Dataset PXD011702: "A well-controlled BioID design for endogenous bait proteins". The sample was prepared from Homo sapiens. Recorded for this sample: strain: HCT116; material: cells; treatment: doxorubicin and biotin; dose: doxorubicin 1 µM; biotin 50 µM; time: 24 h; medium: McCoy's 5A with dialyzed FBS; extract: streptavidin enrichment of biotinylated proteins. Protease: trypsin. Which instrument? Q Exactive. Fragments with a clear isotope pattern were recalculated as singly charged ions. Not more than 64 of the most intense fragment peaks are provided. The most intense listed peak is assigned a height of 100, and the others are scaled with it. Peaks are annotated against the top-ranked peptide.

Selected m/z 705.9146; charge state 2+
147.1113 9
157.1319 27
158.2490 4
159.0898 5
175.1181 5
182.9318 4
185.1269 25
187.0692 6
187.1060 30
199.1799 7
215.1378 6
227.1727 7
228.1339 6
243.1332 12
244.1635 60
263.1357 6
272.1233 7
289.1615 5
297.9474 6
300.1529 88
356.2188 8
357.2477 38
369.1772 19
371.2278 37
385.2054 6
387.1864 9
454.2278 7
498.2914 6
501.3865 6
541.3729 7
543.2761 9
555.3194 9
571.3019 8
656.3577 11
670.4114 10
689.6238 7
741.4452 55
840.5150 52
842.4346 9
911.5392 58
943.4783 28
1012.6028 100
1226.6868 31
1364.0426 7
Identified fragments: y1 = 147.1113, y2 = 244.1635, y3 = 357.2477, y5 = 541.3729, y6 = 670.4114, y7 = 741.4452, y7++ = 371.2278, y8 = 840.5150, y9 = 911.5392, y10 = 1012.6028, y12 = 1226.6868, b2 = 185.1269, b3 = 300.1529, b6 = 571.3019, y10-NH3++ = 498.2914, a2 = 157.1319, internal-AD = 187.0692, internal-IL-CO = 199.1799, internal-IL = 227.1727, internal-AEA = 272.1233, internal-AEAI = 385.2054, internal-ADVT = 387.1864
Interpretation: IADVTAVAEAILPK (0.99)
Mods: none | Chemical formula: C64H111N15O20 | Calculated mass: 1409.8130 Da | Cleavages seen: 11 of 13 | Neutral mass: 1409.815 Da | Termini: one end was not made by the enzyme | Residues whose order the peaks leave open: I1-A2, A10-I11